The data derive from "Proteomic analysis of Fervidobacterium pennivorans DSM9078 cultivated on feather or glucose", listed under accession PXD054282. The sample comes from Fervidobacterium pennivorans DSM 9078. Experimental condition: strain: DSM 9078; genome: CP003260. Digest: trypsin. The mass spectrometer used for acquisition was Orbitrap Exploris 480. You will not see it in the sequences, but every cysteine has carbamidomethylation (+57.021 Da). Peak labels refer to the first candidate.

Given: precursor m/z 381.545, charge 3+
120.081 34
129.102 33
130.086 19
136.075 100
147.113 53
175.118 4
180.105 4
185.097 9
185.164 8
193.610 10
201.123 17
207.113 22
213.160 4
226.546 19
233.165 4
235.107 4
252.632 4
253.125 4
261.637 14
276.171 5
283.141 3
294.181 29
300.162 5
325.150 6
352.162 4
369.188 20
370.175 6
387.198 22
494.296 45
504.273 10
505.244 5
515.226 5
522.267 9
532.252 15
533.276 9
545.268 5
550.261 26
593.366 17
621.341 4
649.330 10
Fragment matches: 147.11: y1 | 294.18: y2 | 494.30: y4 | 593.37: y5 | 387.20: b4 | 550.26: b5 | 649.33: b6 | 129.10: y1-H2O | 130.09: y1-NH3 | 276.17: y2-H2O | 283.14: b3-NH3 | 369.19: b4-H2O | 370.18: b4-NH3 | 185.10: b4-H2O(2+) | 532.25: b5-H2O | 522.27: a5 | 185.16: int. VI-CO | 201.12: int. IS | 207.11: int. SF-CO | 213.16: int. VI | 235.11: int. SF | 120.08: F immonium | 136.08: Y immonium
First choice: KGNSYVISFK 99%
Monoisotopic mass: 1141.6132 Da
Explained intensity: 82%
Protein: Beta-glucanase/beta-glucan synthetase (Ferpe_0450, H9UAP7)
Residues: 302-311
Species: Fervidobacterium pennivorans
Neutral mass: 1141.613 Da